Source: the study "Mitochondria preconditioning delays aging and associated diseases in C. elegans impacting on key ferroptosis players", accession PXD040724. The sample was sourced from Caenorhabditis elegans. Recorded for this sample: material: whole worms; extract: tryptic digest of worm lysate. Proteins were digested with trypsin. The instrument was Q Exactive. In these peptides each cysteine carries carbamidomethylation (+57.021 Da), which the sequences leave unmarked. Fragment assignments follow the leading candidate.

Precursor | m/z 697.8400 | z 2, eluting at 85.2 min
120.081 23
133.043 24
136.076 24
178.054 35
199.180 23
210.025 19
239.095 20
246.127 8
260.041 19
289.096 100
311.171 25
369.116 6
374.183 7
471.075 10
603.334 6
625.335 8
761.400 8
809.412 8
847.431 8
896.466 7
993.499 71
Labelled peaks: 625.34 y5+ | 809.41 y7+ +PS | 896.47 y8+ +S | 993.50 y9+ +P | 289.10 b3+ +AGC | 120.08 immonium F | 133.04 immonium C(cam) | 136.08 immonium Y
Proposed peptide: AGCIPSPSPYAFK
Confidence in the match: 90%
Elemental formula: C64H95N15O18S | Calculated monoisotopic mass: 1393.6700 Da | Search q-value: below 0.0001 | Protein: GST N-terminal domain-containing protein (faxc-1, Q9NA74) | Measured neutral mass: 1393.665 Da | Order not shown by the fragments: A1-C3, P7-S8, P9-K13